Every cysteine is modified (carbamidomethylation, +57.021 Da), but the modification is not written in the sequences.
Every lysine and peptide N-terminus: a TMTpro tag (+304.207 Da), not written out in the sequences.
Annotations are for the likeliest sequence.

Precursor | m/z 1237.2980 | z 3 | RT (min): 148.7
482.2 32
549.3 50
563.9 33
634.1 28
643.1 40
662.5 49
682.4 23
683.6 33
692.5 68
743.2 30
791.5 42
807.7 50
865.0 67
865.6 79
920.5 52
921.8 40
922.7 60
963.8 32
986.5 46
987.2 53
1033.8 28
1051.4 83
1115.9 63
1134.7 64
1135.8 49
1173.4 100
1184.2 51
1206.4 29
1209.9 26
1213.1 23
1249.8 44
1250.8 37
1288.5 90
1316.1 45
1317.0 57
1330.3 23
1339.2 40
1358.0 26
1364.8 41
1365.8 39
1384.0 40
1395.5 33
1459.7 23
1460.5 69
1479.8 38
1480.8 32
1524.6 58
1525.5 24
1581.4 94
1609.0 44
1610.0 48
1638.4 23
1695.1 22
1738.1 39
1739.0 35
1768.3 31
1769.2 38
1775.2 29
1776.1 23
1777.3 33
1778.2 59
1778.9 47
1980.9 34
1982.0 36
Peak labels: y(5) (549.3), b(4)++ (563.9), b(6)-H2O++ (634.1), b(6)++ (643.1), y(6) (662.5), b(7)++ (692.5), b(8)++ (743.2), y(7) (791.5), b(9)++ (807.7), b(10)++ (865.0), y(8) (920.5), b(11)++ (922.7), b(3) (963.8), b(12)++ (987.2), y(9) (1033.8), y(10) (1134.7), y(10) iso1 (1135.8), y(11) (1249.8), y(11) iso1 (1250.8), b(18)-H2O++ (1330.3), b(18)++ (1339.2), y(12) (1364.8), y(12) iso1 (1365.8), b(7) (1384.0), b(20)++ (1460.5), y(13) (1479.8), y(13) iso1 (1480.8), b(21)++ (1524.6), b(22)++ (1581.4), b(23)++ (1610.0), b(24)++ (1638.4), b(25)++ (1695.1), b(26)++ (1768.3)
Rank 1: KLIYGTVTEDN[Deamidated]EEEDDDTLEELGGLFR
Estimated confidence: 0.80
Alternatives: something else (0.20)
Observed mass: 3708.872 Da

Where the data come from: Organism: Homo sapiens. Sample details: strain: Ramos; material: cells. Proteins were digested with trypsin. Fragmented using CID. MS2 resolution: low (0.5 m/z tolerance).